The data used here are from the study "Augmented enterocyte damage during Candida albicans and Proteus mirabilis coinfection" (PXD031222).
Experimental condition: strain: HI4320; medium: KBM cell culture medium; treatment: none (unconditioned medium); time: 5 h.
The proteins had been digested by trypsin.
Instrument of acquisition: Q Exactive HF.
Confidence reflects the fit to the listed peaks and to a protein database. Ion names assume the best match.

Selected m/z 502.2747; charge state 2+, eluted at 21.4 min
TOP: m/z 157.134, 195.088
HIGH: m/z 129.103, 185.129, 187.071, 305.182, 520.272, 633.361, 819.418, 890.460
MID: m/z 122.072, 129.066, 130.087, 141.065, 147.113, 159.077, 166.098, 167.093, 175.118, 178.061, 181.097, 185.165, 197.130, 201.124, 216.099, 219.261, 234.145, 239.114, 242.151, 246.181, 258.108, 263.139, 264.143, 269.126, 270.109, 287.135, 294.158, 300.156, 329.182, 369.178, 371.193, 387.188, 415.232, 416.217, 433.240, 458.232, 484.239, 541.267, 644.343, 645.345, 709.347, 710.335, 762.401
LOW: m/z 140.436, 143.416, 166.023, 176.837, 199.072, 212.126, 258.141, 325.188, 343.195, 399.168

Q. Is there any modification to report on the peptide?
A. No, none to report.

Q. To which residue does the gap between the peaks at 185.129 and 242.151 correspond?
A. The gap comes to 57.022. The residue that fits is glycine (G), residue mass 57.021.

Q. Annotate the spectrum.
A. 147.11: y1 | 234.15: y2 | 305.18: y3 | 433.24: y4 | 520.27: y5 | 633.36: y6 | 762.40: y7 | 819.42: y8 | 890.46: y9 | 185.13: b2 | 242.15: b3 | 371.19: b4 | 129.10: y1-H2O | 130.09: y1-NH3 | 415.23: y4-H2O | 416.22: y4-NH3 | 157.13: a2 | 343.20: a4 | 129.07: int. AG | 141.07: int. AS-H2O | 159.08: int. AS | 187.07: int. GE | 201.12: int. LS | 216.10: int. SQ | 258.11: int. AGE | 269.13: int. SQA-H2O | 287.14: int. SQA | 300.16: int. GEL | 329.18: int. LSQ | 387.19: int. GELS

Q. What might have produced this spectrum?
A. {"IAGELSQASK": "99%"}

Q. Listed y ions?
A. y1, y2, y3, y4, y5, y6, y7, y8 and y9.

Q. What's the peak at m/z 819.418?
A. That peak, m/z 819.418, is y8: the last 8 residues (GELSQASK), charge 1+.

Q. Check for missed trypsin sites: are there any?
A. No site was missed.

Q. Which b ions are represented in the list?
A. b2, b3 and b4.